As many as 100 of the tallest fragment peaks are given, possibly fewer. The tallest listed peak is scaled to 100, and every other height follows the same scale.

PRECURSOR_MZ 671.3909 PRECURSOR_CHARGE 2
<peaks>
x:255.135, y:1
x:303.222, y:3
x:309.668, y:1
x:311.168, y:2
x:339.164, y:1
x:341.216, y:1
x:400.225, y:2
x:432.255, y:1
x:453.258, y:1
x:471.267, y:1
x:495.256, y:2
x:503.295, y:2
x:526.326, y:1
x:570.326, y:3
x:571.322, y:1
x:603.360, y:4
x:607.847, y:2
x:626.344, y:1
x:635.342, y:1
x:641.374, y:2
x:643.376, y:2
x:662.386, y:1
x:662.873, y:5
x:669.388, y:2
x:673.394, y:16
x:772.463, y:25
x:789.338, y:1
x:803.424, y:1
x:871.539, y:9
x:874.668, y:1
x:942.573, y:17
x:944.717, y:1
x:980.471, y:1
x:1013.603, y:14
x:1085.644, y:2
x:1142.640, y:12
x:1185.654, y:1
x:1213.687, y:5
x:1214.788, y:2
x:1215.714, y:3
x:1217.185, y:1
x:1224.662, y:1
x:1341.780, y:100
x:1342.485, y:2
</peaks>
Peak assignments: {"432.255": "y3", "503.295": "y4", "673.394": "y6", "772.463": "y7", "871.539": "y8", "942.573": "y9", "1013.603": "y10", "1142.640": "y11", "1213.687": "y12", "400.225": "b4", "570.326": "b6", "669.388": "b7", "311.168": "b3-H2O", "662.386": "prec-H2O^2", "662.873": "prec-NH3^2", "1341.780": "prec", "341.216": "internal AAVV"}
Putative IDs:
1) KAEAAVVAVAEKR, very strong, 99%
PTMs: none
Error: -7.7 ppm
Backbone bonds with an ion: 9 of 12
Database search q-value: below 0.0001
Protein: Selenoprotein H (SELENOH, Q8IZQ5)
Residues: 9-21
Protein's organism: Homo sapiens
Residues the ladder does not order: A8-V9, E11-R13

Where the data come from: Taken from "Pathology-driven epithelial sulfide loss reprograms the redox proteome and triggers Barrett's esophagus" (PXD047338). The biological source of the sample is Homo sapiens. The study examines protein persulfidation and total proteome changes in esophageal epithelium across healthy squamous, reflux-exposed (GERD) and metaplastic (Barrett's esophagus) tissue from patients. Experimental models altering hydrogen sulfide levels are also used. Experimental condition: material: esophageal biopsy. Protease: trypsin. Spectrometer: timsTOF Pro 2.